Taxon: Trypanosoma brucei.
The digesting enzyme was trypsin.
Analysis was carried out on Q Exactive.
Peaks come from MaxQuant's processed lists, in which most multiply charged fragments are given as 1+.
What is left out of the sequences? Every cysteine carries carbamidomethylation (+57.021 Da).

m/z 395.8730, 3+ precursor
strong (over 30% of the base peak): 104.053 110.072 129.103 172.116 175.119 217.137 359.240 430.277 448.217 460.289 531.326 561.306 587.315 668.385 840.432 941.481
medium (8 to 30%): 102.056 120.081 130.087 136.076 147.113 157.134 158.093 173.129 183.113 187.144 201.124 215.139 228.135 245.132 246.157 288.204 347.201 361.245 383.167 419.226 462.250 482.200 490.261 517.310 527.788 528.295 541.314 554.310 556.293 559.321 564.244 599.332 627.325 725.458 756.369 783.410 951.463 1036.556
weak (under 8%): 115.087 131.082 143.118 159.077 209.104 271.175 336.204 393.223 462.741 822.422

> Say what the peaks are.
y9 at 941.481; y5 at 531.326; y6 at 668.385; a2 at 217.137; y1 at 175.119; Imm-H at 110.072; Imm-M at 104.053; y4 at 460.289; y8 at 840.432; y3 at 347.201; int LT-CO at 187.144; y7 at 783.410; y1-NH3 at 158.093; y10-H2O at 1036.556; y10²⁺ at 527.788; int LT at 215.139; y2 at 246.157; b2 at 245.132; int HA at 209.104; y8-H2O at 822.422; int TG-CO at 131.082; int TG at 159.077

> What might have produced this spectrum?
MLTGDHAITAR
Estimated confidence: high, 99%